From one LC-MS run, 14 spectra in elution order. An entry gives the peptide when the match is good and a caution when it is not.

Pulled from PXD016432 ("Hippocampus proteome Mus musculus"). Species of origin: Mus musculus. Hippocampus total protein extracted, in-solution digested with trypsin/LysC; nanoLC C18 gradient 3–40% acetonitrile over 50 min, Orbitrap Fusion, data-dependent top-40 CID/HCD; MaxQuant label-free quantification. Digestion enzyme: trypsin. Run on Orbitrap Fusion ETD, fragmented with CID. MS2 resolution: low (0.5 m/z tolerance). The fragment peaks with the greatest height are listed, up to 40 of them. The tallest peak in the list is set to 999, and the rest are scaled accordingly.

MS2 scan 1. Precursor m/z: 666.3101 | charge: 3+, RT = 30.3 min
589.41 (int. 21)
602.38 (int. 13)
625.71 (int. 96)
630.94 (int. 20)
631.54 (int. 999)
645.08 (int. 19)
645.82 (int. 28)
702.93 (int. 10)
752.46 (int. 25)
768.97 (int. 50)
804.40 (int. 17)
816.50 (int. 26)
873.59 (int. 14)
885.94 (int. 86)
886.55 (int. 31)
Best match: no peptide assigned

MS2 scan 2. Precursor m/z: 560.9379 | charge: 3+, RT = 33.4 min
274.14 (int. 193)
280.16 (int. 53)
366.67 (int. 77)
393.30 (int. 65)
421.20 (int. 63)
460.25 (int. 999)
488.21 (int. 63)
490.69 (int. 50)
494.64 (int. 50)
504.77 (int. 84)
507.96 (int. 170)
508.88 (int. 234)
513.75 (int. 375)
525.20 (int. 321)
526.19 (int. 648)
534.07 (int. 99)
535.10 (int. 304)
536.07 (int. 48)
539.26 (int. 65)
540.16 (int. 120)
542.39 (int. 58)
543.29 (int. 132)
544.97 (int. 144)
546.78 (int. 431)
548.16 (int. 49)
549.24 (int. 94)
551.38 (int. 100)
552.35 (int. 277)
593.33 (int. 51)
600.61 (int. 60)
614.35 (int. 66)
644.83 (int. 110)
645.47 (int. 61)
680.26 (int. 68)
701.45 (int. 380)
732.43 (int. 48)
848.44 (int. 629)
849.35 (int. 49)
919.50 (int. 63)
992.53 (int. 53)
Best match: (carb)-VHLAEPSGDPAKEC(cam)K
Confidence in the match: very low, 30%
Fragment ions: {"y13²⁺": 701.45, "y14³⁺": 513.75, "y14-H2O³⁺ or y14-NH3³⁺": 507.96, "y10²⁺": 544.97, "y12²⁺": 644.83, "y6²⁺": 366.67, "b12-H2O²⁺": 614.35, "b3": 393.30, "b2": 280.16, "b5": 593.33, "y6": 732.43}

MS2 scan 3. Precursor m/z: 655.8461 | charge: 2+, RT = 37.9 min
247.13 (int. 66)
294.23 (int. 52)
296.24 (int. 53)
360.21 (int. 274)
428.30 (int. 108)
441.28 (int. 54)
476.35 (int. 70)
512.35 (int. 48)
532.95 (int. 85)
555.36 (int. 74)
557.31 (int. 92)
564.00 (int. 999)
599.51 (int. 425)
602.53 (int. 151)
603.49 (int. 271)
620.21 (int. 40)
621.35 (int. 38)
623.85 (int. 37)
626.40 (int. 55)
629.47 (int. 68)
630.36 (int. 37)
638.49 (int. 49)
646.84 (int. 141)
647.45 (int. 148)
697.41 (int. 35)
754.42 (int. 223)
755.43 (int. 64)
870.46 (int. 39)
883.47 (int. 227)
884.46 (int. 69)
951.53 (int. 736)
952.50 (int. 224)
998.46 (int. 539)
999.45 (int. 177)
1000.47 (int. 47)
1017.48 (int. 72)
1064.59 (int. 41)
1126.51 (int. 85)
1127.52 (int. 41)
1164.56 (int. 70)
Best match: IAKDEGANAFFK
Confidence in the match: fairly high, 90%
Mods: none | Error: +8.4 ppm
Fragment ions: {"y10²⁺": 564.00, "y9": 998.46, "y11²⁺": 599.51, "y8": 883.47, "y7": 754.42, "p-H2O²⁺": 646.84, "b4": 428.30, "b5": 557.31, "y10": 1126.51, "b10": 1017.48, "b11": 1164.56, "y8 isotope": 884.46, "y7 isotope": 755.43, "y5": 626.40, "y3": 441.28, "b3-NH3": 296.24, "y2": 294.23, "y4": 512.35, "y10 isotope": 1127.52, "b9": 870.46, "y6": 697.41}

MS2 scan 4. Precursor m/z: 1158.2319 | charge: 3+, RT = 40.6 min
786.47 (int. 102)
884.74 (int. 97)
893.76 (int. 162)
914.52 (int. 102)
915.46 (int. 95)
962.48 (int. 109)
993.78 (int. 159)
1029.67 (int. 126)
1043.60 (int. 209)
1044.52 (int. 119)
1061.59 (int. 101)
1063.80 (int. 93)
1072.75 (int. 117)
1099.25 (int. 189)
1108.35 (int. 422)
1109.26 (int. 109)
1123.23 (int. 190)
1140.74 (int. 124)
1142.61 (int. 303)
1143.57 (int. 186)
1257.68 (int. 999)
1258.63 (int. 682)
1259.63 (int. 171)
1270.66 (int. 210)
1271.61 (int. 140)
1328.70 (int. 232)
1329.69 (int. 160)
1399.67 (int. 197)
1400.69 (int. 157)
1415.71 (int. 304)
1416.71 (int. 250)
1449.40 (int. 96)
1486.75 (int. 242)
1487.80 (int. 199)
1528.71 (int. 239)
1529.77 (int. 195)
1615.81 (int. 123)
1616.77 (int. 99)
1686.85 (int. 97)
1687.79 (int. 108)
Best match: RGTVEGSVQEVQEEKEAEASAPVVQEESSINR picked at isotope +1
Confidence in the match: low, 50%
Runners-up: RGTVEGSVQEVQ(deam)EEKEAEASAPVVQEESSINR (very low, 20%); RGTVEGSVQ(deam)EVQEEKEAEASAPVVQEESSINR (very low, 15%)
Fragment ions (first sequence): {"y11": 1257.68, "y11 isotope": 1258.63, "b21²⁺": 1108.35, "y13": 1415.71, "b11": 1142.61, "y13 isotope": 1416.71, "y14": 1486.75, "b14": 1528.71, "y12": 1328.70, "b12": 1270.66, "b10": 1043.60, "y14 isotope": 1487.80, "b13": 1399.67, "b16²⁺": 893.76, "y12 isotope": 1329.69, "b18²⁺": 993.78, "b13 isotope": 1400.69, "b12 isotope": 1271.61, "y15": 1615.81, "b20²⁺": 1072.75, "y8": 962.48, "y16 isotope": 1687.79, "b8": 786.47, "b9": 914.52, "y9": 1061.59, "y15 isotope": 1616.77, "y16": 1686.85}

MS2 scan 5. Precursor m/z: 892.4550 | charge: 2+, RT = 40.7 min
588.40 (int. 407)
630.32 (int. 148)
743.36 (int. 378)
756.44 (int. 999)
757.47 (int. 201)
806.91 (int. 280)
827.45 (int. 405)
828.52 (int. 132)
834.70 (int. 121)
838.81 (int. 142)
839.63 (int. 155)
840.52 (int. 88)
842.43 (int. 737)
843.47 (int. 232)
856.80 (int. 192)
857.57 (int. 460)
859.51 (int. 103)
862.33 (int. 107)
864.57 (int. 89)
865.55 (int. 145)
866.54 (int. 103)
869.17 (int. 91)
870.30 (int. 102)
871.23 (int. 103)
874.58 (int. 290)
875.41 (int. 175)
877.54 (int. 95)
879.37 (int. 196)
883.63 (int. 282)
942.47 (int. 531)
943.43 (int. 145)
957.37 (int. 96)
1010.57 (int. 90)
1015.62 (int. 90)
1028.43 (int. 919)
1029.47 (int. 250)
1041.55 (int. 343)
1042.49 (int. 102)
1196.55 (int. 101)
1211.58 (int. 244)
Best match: (carb)-QTAASAGLVDAPAPSAASR
Confidence in the match: low, 40%
Fragment ions: {"y8": 756.44, "b11": 1028.43, "b9": 842.43, "y10": 942.47, "y6": 588.40, "y9": 827.45, "b8": 743.36, "y11": 1041.55, "p-H2O²⁺": 883.63, "y18²⁺": 806.91, "b11 isotope": 1029.47, "y13": 1211.58, "b9 isotope": 843.47, "y8 isotope": 757.47, "b7": 630.32, "y10 isotope": 943.43, "y9 isotope": 828.52, "y11 isotope": 1042.49, "b13": 1196.55, "b10": 957.37, "b11-H2O": 1010.57}

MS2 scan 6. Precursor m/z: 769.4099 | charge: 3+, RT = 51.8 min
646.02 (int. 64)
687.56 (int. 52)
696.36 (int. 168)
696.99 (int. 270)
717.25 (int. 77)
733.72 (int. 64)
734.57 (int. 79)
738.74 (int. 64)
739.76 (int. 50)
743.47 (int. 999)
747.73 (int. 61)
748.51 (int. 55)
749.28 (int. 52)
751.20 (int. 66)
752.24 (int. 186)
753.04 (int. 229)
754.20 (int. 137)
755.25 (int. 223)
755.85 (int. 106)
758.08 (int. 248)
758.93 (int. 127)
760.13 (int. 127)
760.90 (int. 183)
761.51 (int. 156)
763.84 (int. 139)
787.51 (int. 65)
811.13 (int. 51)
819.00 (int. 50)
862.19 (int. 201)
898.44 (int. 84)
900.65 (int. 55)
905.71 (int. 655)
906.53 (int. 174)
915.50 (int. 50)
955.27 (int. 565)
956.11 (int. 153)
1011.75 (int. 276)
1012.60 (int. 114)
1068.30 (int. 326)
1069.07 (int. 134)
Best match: (carb)-KLLVSSEDYGRDLTGVQNLR
Confidence in the match: medium, 80%
Runners-up: K(carb)LLVSSEDYGRDLTGVQNLR (very low, 5%)
Fragment ions (first sequence): {"y16²⁺": 905.71, "y17²⁺": 955.27, "y19²⁺": 1068.30, "y18²⁺": 1011.75, "y15²⁺": 862.19, "y12²⁺": 696.36, "b8-NH3": 898.44, "y7": 787.51, "y8": 900.65, "b14²⁺": 811.13, "b8": 915.50}

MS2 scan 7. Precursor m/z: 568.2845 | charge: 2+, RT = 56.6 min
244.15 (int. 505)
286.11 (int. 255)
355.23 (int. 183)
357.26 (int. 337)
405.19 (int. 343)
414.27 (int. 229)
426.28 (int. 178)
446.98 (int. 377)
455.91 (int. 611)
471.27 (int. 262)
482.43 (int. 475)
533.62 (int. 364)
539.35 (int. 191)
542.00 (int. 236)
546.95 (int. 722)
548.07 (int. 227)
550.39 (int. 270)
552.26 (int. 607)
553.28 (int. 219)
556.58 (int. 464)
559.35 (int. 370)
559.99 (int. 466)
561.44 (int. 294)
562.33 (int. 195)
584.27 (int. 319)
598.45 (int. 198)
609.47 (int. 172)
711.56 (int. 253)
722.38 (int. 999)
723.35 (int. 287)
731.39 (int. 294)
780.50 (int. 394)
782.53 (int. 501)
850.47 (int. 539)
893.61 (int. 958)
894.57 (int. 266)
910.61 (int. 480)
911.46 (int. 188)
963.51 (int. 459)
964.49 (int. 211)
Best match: (carb)-EIQGLFEEK
Confidence in the match: fairly high, 90%
Mods: carbamylation on the N-terminus | Error: -1.1 ppm
Fragment ions: {"y6": 722.38, "y4": 552.26, "y7": 850.47, "y8²⁺": 482.43, "y8": 963.51, "p-H2O²⁺": 559.35, "y3": 405.19, "b5": 584.27, "b6": 731.39, "y6 isotope": 723.35, "b4": 471.27, "b2": 286.11, "b3": 414.27, "y4 isotope": 553.28, "y8 isotope": 964.49}

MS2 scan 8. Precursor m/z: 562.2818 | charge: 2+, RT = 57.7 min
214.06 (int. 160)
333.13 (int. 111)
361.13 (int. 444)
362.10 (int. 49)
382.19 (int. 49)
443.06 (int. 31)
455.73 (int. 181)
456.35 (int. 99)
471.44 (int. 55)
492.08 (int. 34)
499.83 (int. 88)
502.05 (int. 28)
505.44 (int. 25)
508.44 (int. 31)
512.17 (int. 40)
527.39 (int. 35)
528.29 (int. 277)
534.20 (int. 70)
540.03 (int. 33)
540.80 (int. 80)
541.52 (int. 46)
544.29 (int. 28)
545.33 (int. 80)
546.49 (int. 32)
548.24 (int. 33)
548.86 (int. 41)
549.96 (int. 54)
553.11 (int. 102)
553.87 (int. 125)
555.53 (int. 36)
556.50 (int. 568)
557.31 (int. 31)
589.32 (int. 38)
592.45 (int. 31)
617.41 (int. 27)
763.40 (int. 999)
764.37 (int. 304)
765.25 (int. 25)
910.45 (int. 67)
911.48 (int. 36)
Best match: (carb)-GLFPENFTR
Confidence in the match: very low, 30%
Fragment ions: {"y6": 763.40, "b3": 361.13, "y6 isotope": 764.37, "y7²⁺": 455.73, "b2": 214.06, "a3": 333.13, "p-H2O²⁺": 553.11, "y7": 910.45, "b3 isotope": 362.10, "y6²⁺": 382.19, "y7 isotope": 911.48}

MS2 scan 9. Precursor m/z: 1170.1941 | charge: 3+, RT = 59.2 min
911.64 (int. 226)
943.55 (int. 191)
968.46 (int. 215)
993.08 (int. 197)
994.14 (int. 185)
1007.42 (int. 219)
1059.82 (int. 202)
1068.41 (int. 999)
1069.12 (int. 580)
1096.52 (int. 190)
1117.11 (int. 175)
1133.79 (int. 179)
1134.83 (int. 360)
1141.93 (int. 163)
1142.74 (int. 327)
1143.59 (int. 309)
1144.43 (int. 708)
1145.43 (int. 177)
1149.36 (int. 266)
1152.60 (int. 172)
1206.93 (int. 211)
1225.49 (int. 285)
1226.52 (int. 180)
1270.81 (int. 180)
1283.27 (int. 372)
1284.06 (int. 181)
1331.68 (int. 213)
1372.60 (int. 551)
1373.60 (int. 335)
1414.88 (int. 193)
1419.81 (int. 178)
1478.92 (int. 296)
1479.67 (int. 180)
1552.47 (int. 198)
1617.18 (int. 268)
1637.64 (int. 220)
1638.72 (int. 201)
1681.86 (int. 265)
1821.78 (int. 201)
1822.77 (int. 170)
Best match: VLEDVGKTTPQYMEGMEQ(deam)VFEQC(cam)QQFEEK
Confidence in the match: low, 45%
Runners-up: VLEDVGKTTPQYMEGMEQVFEQC(cam)QQFEEK picked at isotope +1 (very low, 20%); VLEDVGKTTPQ(deam)YMEGMEQVFEQC(cam)QQFEEK (very low, 15%)
Fragment ions (first sequence): {"b19²⁺": 1069.12, "y10": 1372.60, "y20²⁺": 1283.27, "y10 isotope": 1373.60, "b20²⁺": 1142.74, "y9": 1225.49, "b27²⁺": 1617.18, "b28²⁺": 1681.86, "y7": 968.46, "b12": 1331.68, "b21²⁺": 1206.93, "b9": 943.55, "y8": 1096.52, "y9 isotope": 1226.52, "b20-H2O²⁺": 1133.79}

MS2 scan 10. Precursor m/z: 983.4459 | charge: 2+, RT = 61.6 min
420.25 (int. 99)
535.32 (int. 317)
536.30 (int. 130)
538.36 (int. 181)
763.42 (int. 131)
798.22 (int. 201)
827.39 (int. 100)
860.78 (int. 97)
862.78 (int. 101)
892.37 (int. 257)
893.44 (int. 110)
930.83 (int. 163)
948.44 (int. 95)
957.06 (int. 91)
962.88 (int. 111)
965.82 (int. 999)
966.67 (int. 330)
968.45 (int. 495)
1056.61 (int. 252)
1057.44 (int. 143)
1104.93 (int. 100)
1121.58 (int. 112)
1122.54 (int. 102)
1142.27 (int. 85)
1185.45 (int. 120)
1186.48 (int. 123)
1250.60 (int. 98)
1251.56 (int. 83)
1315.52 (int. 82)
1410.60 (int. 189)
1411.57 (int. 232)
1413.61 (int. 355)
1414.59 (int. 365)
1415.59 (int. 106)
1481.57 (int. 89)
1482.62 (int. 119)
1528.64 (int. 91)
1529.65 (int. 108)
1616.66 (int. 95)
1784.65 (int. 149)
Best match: QLELAC(cam)ETQ(deam)EEVDSWK
Confidence in the match: fairly high, 90%
Mods: carbamidomethylation on C6 and deamidation on Q9 | Error: +5.0 ppm
Fragment ions: {"b12-NH3": 1414.59, "b12-H2O": 1413.61, "y4": 535.32, "y7": 892.37, "y11": 1411.57, "y13²⁺": 798.22, "b5-NH3": 538.36, "y6": 763.42, "y4 isotope": 536.30, "b10-NH3": 1186.48, "b10-H2O": 1185.45, "y12": 1482.62, "y7 isotope": 893.44, "b13-NH3": 1529.65, "b12-NH3 isotope": 1415.59, "y9": 1122.54, "y14²⁺": 862.78, "b7-NH3": 827.39, "y3": 420.25, "b14-NH3": 1616.66, "b13-H2O": 1528.64, "y10": 1251.56, "b11-NH3": 1315.52}

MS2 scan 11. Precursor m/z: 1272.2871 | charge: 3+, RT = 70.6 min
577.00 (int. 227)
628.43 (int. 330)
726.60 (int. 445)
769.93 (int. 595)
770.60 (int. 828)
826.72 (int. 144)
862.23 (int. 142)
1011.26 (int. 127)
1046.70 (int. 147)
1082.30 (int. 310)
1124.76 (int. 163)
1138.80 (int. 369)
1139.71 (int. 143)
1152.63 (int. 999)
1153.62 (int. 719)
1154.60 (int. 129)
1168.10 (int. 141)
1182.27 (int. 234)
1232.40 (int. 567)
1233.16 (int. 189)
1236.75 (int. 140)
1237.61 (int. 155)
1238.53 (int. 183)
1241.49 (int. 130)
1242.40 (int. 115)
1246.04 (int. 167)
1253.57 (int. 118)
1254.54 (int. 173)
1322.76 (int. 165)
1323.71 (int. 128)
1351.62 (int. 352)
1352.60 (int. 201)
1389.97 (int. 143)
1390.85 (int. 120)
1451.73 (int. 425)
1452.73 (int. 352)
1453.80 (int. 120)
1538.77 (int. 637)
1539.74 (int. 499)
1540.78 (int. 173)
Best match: TLYEEAEEASDISQQVANLAISPTTPGPSWPGDALR picked at isotope +1
Confidence in the match: medium, 80%
Fragment ions: {"y11": 1152.63, "y11 isotope": 1153.62, "y15": 1538.77, "y15²⁺": 769.93, "y24²⁺": 1232.40, "y15 isotope": 1539.74, "y14²⁺": 726.60, "y14": 1451.73, "b21²⁺": 1138.80, "y14 isotope": 1452.73, "b12": 1351.62, "y6": 628.43, "b20²⁺": 1082.30, "b22²⁺": 1182.27, "y11²⁺": 577.00, "b12 isotope": 1352.60, "b11": 1238.53, "b25-H2O²⁺": 1322.76, "y22²⁺": 1124.76, "b19²⁺": 1046.70, "y16²⁺": 826.72, "y27²⁺": 1389.97, "y17²⁺": 862.23, "y20²⁺": 1011.26, "y12": 1253.57}

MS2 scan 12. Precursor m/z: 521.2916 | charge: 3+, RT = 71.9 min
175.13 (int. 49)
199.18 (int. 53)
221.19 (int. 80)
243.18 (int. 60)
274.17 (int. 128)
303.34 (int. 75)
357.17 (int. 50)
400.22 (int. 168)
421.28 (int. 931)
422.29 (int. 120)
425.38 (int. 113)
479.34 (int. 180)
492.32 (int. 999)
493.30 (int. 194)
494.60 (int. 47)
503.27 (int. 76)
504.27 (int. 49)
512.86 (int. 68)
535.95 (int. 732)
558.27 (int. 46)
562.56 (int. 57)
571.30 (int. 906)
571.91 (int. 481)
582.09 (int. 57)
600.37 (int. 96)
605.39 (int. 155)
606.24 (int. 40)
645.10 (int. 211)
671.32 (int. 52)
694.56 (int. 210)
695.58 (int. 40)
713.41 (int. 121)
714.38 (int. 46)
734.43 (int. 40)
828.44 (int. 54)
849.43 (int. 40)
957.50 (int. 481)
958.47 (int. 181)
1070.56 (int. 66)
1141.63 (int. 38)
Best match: (carb)-KVESLLDELAFVR
Confidence in the match: medium, 75%
Fragment ions: {"y4": 492.32, "y3": 421.28, "b10²⁺": 571.30, "b9²⁺": 535.95, "b8": 957.50, "b11²⁺": 645.10, "b12²⁺": 694.56, "y4 isotope": 493.30, "b8 isotope": 958.47, "b8²⁺": 479.34, "b3": 400.22, "y5": 605.39, "y2": 274.17, "b6": 713.41, "y3 isotope": 422.29, "y7²⁺": 425.38, "b5": 600.37, "y5²⁺": 303.34, "b9": 1070.56, "a2": 243.18, "y10²⁺": 582.09, "b7": 828.44, "b6²⁺": 357.17, "y1": 175.13, "b6 isotope": 714.38, "y5 isotope": 606.24, "y6": 734.43, "y7": 849.43, "b10": 1141.63}

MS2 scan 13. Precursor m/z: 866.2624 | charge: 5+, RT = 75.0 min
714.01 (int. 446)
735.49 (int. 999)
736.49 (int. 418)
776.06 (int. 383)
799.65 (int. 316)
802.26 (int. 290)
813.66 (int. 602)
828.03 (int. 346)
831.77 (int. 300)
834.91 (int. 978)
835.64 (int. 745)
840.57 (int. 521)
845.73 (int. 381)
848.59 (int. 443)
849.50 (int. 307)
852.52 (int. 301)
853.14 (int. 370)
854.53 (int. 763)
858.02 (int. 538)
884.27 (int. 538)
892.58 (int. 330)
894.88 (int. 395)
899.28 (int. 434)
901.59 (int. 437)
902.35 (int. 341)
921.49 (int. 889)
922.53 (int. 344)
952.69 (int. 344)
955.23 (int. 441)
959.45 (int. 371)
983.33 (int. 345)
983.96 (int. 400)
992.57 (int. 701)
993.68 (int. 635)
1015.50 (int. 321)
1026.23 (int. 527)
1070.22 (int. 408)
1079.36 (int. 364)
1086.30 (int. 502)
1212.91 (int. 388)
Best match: (carb)-LLSHC(cam)LLVTLASHHPADFTPAVHASLDKFLASVSTVLTSK
Confidence in the match: very low, 15%
Runners-up: (carb)-LLSHC(cam)LLVTLASHHPADFTPAVHASLDKFIASVSTVLTSK (very low, 15%)
Fragment ions (first sequence): {"y7": 735.49, "y9": 921.49, "y10": 992.57, "y21²⁺": 1086.30, "y7 isotope": 736.49, "b22²⁺": 1212.91, "y9 isotope": 922.53}

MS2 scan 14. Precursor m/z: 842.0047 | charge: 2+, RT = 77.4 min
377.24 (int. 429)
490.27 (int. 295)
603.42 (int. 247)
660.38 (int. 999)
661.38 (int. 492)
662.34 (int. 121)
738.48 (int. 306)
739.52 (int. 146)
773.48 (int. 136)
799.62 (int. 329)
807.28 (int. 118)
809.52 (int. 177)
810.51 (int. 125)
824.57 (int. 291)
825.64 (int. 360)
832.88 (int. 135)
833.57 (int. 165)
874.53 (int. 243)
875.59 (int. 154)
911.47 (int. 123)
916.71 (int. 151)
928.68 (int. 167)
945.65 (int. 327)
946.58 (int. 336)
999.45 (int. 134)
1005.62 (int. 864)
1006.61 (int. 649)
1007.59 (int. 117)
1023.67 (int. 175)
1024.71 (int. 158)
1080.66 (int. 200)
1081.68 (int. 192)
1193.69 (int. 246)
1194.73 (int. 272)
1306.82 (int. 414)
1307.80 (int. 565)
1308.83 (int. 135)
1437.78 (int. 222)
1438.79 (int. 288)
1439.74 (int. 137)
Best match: (carb)-LLLAANVATLGLLMAR
Confidence in the match: fairly high, 90%
Mods: carbamylation on the N-terminus | Error: +2.1 ppm
Fragment ions: {"y6": 660.38, "b10-H2O": 1005.62, "b10-H2O isotope": 1006.61, "y6 isotope": 661.38, "y3": 377.24, "b13": 1306.82, "y9": 945.65, "b7": 738.48, "y4": 490.27, "y5": 603.42, "b12": 1193.69, "y8": 874.53, "b14": 1437.78, "b11": 1080.66, "b8": 809.52, "b10": 1023.67, "y8 isotope": 875.59, "b7 isotope": 739.52, "y7": 773.48, "p-H2O²⁺": 832.88}